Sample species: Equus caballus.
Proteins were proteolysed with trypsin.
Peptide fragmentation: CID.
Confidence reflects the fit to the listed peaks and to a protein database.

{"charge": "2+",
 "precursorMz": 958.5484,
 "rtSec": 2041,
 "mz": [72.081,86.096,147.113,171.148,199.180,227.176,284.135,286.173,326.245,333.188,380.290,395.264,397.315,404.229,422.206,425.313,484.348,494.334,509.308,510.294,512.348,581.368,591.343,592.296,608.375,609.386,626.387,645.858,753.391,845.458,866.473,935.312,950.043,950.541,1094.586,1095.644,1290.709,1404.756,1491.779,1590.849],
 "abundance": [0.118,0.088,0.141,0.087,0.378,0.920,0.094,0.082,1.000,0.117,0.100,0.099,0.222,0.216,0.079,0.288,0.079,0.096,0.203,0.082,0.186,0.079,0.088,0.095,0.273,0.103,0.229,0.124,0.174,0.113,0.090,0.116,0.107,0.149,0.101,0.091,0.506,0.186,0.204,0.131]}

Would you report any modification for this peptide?
No, nothing to report.

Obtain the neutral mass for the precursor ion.
Take the m/z, subtract 1.00728, multiply what remains by 2, and you get 1915.082 Da.

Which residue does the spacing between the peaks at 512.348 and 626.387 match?
Difference 114.039, in line with asparagine (N) (residue mass 114.043).

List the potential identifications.
LIVVSNPVDILSYVAWK (prob. 99%)

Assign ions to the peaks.
72.08 is V immonium, 86.10 is L/I immonium, 147.11 is y1, 199.18 is a2, 227.18 is b2, 326.25 is b3, 333.19 is y2, 397.32 is a4, 404.23 is y3, 425.31 is b4, 484.35 is a5, 494.33 is b5-H2O, 512.35 is b5, 608.38 is b6-H2O, 626.39 is b6, 645.86 is y11++, 753.39 is y6, 845.46 is y15++, 866.47 is y7, 950.04 is parent-NH3++, 950.54 is parent-NH3++ isotope, 1094.59 is y9, 1290.71 is y11, 1404.76 is y12, 1491.78 is y13, 1590.85 is y14

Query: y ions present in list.
y1, y2, y3, y6, y7, y9, y11, y12, y13, y14 and y15.

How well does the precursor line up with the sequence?
The deviation from the calculated m/z of 958.5482 is +0.2 ppm.